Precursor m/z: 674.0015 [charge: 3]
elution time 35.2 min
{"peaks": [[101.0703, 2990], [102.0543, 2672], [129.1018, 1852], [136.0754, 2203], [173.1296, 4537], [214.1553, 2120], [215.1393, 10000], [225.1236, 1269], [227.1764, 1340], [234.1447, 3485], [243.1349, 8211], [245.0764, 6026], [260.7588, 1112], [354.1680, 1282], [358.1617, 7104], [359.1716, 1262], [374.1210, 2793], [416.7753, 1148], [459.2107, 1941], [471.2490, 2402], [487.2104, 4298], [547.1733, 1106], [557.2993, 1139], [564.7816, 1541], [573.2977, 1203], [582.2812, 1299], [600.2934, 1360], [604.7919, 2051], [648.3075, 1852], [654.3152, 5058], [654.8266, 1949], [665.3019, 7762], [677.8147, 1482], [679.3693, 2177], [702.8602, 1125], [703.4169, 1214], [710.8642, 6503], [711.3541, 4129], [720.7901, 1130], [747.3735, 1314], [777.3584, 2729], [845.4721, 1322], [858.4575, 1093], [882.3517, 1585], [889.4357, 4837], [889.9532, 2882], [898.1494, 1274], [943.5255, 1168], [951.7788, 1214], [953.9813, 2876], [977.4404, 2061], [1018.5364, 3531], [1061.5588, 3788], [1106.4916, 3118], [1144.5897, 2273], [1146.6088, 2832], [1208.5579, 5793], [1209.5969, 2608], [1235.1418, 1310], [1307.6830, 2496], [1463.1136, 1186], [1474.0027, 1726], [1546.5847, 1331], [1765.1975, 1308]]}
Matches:
- LEDEILVM[Oxidation]DDQNNKLSK [0.99]
Mods: oxidation on M8; Elemental formula: C84H142N22O33S; Share of listed intensity explained: 45%; Protein: Myosin-11 (MYH11, P35749); Taxon: Homo sapiens; Neutral mass: 2018.983 Da; Order taken from the database: L1-E2, M8-Q11, N12-L15, S16-K17
Annotation: 101.0703 (imm Q), 102.0543 (imm E), 129.1018 (y1-H2O), 215.1393 (a2), 225.1236 (b2-H2O), 234.1447 (y2), 243.1349 (b2), 358.1617 (b3), 374.1210 (internal EDE), 459.2107 (a4), 471.2490 (internal DEIL), 487.2104 (b4), 582.2812 (b5-H2O), 600.2934 (b5), 604.7919 (y10^2), 654.3152 (y11^2), 703.4169 (y6), 710.8642 (y12^2), 889.4357 (y15^2), 1208.5579 (y10)

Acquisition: Sample: Homo sapiens. The peptides come from proteins digested with trypsin. Precursor fragmentation: HCD.